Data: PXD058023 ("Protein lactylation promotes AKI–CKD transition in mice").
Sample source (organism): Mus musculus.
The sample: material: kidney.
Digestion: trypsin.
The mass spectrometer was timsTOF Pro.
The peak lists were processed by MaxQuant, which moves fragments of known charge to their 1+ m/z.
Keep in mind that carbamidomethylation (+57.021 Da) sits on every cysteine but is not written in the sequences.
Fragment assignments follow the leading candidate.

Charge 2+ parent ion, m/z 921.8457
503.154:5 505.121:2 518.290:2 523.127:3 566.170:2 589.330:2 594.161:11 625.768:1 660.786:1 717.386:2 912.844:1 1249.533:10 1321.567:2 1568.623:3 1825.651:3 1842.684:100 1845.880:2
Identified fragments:
b4-18	505.121
y3	518.290
b4	523.127
a5	566.170
y4	589.330
b5	594.161
y10^2+	660.786
y5	717.386
precursor-18^2+	912.844
y9	1249.533
precursor	1842.684
Likeliest peptide: DCSCAPDCCQAK(+86.04)ER
How sure: 40%